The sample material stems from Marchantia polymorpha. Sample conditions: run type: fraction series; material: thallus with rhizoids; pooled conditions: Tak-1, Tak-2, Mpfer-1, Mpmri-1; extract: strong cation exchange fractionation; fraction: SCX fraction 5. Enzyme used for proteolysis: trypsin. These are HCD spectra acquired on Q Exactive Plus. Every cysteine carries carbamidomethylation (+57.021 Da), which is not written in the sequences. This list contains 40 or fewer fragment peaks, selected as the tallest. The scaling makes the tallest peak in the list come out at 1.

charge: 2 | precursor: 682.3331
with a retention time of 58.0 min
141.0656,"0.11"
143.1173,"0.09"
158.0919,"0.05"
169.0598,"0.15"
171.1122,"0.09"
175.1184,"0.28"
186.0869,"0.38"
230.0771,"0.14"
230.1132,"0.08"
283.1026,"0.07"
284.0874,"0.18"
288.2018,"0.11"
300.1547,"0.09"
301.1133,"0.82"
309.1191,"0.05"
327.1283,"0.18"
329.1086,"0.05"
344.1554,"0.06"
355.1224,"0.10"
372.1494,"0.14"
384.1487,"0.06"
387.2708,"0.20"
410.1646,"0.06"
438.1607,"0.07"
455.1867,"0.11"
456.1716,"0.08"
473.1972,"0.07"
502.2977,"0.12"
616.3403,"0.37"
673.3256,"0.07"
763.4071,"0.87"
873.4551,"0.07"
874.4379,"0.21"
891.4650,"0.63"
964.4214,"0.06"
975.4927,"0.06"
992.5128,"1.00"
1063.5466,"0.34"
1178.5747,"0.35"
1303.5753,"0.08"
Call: ANDATQFNDVIR
Reliability: 0.99
Not ruled out: none
PTMs: none | Elemental formula: C57H90N18O21 | Calculated monoisotopic mass: 1362.6528 Da | Precursor mass error: -0.8 ppm | Explained intensity: 88% | Backbone bonds with an ion: 10 of 11 | Protein's organism: Marchantia polymorpha | Residues whose order the peaks leave open: A1-N2
Ions assigned: y1 = 175.1184, y2 = 288.2018, y3 = 387.2708, y4 = 502.2977, y5 = 616.3403, y6 = 763.4071, y7 = 891.4650, y8 = 992.5128, y9 = 1063.5466, y10 = 1178.5747, b2 = 186.0869, b3 = 301.1133, b4 = 372.1494, b5 = 473.1972, y7-H2O = 873.4551, y7-NH3 = 874.4379, y8-NH3 = 975.4927, b2-NH3 = 169.0598, b3-H2O = 283.1026, b3-NH3 = 284.0874, b4-NH3 = 355.1224, b5-H2O = 455.1867, b5-NH3 = 456.1716, a2 = 158.0919, a4 = 344.1554, p-H2O++ = 673.3256, int(ND) = 230.0771, int(TQ) = 230.1132